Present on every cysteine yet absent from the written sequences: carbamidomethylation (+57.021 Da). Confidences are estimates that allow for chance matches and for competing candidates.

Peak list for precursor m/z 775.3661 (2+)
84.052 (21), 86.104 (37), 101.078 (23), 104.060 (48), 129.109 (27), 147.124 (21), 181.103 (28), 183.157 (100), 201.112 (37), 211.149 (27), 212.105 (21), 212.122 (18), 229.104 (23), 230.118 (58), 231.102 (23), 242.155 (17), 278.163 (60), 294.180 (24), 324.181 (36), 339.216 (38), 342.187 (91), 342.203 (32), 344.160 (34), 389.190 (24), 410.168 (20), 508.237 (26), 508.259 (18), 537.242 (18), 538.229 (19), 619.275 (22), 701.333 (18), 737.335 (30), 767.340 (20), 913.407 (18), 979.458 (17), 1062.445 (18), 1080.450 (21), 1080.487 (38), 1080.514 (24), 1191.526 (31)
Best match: MPIQTNQTQTEMK
Assignment confidence: fairly confident, 90%
PTMs: none
Theoretical neutral mass: 1548.7276 Da
Matched intensity: 29%
Bonds covered: 5 of 12
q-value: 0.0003
Identified fragments:
m/z 229.104: b2
m/z 324.181: b3-H2O
m/z 342.187: b3
m/z 344.160: QTN internal
m/z 389.190: y3-H2O
m/z 508.237: y4
m/z 619.275: y5-NH3
m/z 701.333: y12-NH3++
m/z 979.458: y8
m/z 1080.487: y9
m/z 1191.526: y10-NH3

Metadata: Recorded for this sample: organism: Helicobacter pylori. Enzyme: trypsin.